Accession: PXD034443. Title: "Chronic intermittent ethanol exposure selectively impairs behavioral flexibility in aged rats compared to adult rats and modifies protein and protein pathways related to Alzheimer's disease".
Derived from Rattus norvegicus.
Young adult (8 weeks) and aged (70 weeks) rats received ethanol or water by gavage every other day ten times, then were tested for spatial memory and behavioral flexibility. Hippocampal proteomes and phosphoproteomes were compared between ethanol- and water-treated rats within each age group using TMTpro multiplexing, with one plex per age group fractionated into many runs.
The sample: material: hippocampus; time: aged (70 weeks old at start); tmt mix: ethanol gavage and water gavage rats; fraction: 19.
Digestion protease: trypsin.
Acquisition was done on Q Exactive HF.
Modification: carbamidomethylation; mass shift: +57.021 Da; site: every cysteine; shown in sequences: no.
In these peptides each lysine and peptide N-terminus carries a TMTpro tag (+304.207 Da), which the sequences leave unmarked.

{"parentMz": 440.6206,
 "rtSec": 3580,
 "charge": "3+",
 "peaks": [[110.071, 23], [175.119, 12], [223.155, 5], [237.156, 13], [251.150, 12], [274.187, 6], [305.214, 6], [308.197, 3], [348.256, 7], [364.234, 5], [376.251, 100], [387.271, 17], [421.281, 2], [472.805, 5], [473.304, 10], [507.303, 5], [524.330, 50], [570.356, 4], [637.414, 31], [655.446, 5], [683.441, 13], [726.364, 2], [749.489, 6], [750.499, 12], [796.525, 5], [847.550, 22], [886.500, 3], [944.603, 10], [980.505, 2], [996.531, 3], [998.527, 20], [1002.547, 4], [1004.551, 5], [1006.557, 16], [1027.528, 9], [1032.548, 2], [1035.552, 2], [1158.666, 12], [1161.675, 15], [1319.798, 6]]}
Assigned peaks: H immonium 110.071; y_1 175.119; internal LH-CO 223.155; internal LH 251.150; y_2 274.187; cleaved tag 305.214; internal PPL 308.197; a_1 348.256; internal LLH 364.234; b_1 376.251; y_3 387.271; internal PPLL 421.281; y_8²⁺ 472.805; b_2 473.304; y_4-NH3 507.303; y_4 524.330; b_3 570.356; y_5 637.414; a_4 655.446; b_4 683.441; y_6 750.499; b_5 796.525; y_7 847.550; y_8 944.603
Ranked matches:
#1 APPLLHLVR [very strong]
Mods: only the fixed ones
Chemical formula: C56[13C]7H107N15[15N]2O13
Theoretical neutral mass: 1318.8410 Da
Precursor mass error: -0.8 ppm
Protein match: Tyrosine-protein phosphatase non-receptor type 5 (Ptpn5, P35234)
Residues: 272-280
Taxon: Rattus norvegicus
Precursor neutral mass: 1318.840 Da
Stretches of unproven order: none